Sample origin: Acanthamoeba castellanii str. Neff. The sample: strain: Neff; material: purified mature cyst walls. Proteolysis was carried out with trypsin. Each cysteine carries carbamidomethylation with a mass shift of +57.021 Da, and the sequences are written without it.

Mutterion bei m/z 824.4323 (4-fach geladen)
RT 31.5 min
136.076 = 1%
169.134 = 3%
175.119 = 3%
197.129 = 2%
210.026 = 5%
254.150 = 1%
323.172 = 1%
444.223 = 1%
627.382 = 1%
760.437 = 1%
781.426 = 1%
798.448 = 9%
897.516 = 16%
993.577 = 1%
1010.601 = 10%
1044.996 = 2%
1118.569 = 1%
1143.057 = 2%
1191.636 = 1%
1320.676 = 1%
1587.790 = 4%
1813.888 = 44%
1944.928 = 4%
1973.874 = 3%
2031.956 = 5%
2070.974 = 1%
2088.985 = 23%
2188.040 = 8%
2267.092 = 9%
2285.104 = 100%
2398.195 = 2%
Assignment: KAQLSVGNVLPVGSMPEGTIICNVETRPGDR
Confidence in the match: strong
Close rivals: none in contention
PTMs: only the fixed ones | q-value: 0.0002 | Species: Acanthamoeba castellanii | Order not fixed by the main ion series: K1-V6, G7-N8, P16-E17, G18-R27, P28-D30
Peak assignments:
169.134	int(PV-CO)
175.119	y1
197.129	int(PV)
254.150	int(PVG)
444.223	y4
627.382	b6
781.426	b8-NH3
798.448	b8
897.516	b9
993.577	b10-NH3
1010.601	b10
1044.996	y19++
1143.057	y21++
1587.790	y14
1813.888	y16
1944.928	y17
2031.956	y18
2070.974	y19-H2O
2088.985	y19
2188.040	y20
2267.092	y21-H2O
2285.104	y21
2398.195	y22